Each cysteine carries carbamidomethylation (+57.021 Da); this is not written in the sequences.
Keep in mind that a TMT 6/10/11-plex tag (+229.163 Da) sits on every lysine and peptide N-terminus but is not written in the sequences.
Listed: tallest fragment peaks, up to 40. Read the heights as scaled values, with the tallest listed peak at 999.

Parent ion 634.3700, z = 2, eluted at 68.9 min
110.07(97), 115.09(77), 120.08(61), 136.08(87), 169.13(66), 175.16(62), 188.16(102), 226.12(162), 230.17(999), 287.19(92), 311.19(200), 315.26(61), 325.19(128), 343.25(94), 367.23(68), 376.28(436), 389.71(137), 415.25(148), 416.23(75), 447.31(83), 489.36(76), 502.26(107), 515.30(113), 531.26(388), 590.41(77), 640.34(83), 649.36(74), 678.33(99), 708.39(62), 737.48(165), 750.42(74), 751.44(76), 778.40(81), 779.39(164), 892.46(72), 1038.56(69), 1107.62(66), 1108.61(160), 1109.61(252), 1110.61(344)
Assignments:
y1	376.28
y2	489.36
y3	590.41
y4	737.48
b1	287.19
b2	416.23
b3	531.26
b4	678.33
b6	892.46
imm(F)	120.08
intact tag	230.17
Proposed peptide: GEDFTLK
Estimated confidence: 0.99
Theoretical neutral mass: 1266.7225 Da
Precursor error: +2.3 ppm
Intensity explained: 44%
Cleavages seen: 6 of 6
Protein: Pregnancy zone protein-like (PZP, A0ABI7YCX2)
Location: 812-818
Species: Felis catus
Precursor neutral mass: 1266.725 Da

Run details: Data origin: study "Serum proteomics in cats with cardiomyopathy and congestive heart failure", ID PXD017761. The sample derives from Felis catus. Recorded for this sample: material: serum. Peptides were generated by digestion with trypsin. These spectra were measured on Q Exactive.